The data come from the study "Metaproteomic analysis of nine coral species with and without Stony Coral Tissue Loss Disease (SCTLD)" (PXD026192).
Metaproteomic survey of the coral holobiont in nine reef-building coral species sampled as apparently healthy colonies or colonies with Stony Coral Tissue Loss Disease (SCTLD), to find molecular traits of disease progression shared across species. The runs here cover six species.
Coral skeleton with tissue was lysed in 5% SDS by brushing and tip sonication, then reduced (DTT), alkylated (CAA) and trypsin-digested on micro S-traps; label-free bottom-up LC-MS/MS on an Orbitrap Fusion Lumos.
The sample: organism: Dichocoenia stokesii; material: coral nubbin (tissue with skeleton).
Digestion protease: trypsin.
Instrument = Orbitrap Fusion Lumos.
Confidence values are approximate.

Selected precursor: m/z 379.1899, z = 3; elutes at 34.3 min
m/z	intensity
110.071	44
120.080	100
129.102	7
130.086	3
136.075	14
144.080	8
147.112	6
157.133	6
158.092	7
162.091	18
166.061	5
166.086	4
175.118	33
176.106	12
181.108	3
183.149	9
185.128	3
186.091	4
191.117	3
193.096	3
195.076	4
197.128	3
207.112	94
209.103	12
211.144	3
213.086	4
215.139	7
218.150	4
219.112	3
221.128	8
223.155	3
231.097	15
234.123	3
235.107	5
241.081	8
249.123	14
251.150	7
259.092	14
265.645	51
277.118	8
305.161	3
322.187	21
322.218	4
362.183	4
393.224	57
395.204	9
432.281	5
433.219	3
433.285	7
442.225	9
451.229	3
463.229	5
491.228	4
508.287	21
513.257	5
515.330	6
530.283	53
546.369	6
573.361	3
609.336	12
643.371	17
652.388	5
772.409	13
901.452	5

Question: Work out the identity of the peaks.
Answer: 175.12 = y1, 322.19 = y2, 393.22 = y3, 530.28 = y4, 265.65 = y4 2+, 643.37 = y5, 772.41 = y6, 901.45 = y7, 451.23 = y7 2+, 235.11 = b2, 158.09 = y1-NH3, 305.16 = y2-NH3, 513.26 = y4-NH3, 442.23 = y7-H2O 2+, 207.11 = a2, 181.11 = int(HA-CO), 191.12 = int(AF-CO), 209.10 = int(HA), 219.11 = int(AF), 223.16 = int(IH-CO), 231.10 = int(EE-CO), 241.08 = int(EE-H2O), 249.12 = int(FE-CO), 251.15 = int(IH), 259.09 = int(EE), 277.12 = int(FE), 110.07 = Imm-H, 120.08 = Imm-F

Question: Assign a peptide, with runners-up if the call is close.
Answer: SFEEIHAFR (secure, 99%)

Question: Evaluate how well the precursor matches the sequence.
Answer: By calculation the m/z is 379.1892, which means an error of +1.8 ppm.